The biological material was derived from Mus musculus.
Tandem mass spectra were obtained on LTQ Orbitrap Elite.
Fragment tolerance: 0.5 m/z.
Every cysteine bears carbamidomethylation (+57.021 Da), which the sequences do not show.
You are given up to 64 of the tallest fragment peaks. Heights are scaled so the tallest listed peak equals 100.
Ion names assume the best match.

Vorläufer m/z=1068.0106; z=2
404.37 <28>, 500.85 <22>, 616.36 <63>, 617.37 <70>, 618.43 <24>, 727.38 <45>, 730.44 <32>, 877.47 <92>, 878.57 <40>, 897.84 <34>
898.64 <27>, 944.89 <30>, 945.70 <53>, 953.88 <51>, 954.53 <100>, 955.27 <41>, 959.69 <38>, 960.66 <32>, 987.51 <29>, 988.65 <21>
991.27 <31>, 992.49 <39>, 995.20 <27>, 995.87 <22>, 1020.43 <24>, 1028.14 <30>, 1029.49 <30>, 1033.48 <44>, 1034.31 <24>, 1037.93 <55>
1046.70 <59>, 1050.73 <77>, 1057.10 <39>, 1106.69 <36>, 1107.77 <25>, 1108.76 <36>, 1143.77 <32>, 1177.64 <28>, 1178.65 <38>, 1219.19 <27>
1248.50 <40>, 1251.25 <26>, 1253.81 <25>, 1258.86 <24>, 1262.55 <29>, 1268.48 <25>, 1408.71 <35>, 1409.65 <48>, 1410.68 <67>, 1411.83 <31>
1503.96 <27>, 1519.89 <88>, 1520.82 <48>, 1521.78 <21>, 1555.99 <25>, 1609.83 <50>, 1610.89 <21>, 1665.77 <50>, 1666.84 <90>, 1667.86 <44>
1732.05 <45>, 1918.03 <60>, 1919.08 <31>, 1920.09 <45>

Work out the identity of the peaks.
404.37 -> y4; 616.36 -> y6; 730.44 -> y7; 877.47 -> y8; 992.49 -> y9; 1106.69 -> y10; 1177.64 -> y11; 1248.50 -> y12; 1408.71 -> y13; 1665.77 -> y16; 897.84 -> y17²⁺; 953.88 -> y18²⁺; 727.38 -> b7; 1029.49 -> b10; 1143.77 -> b11; 1258.86 -> b12; 1519.89 -> b14; 1732.05 -> b16; 1918.03 -> b18; 959.69 -> b18²⁺; 995.20 -> b19²⁺; 878.57 -> y8 M+1; 1107.77 -> y10 M+1; 1520.82 -> b14 M+1; 1919.08 -> b18 M+1

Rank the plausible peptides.
VELKGTVCAANDFNPDADAK (0.99)

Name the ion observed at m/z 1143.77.
m/z: 1143.77 | Ion: b11 | Description: the first 11 residues (VELKGTVCAAN), charge 1+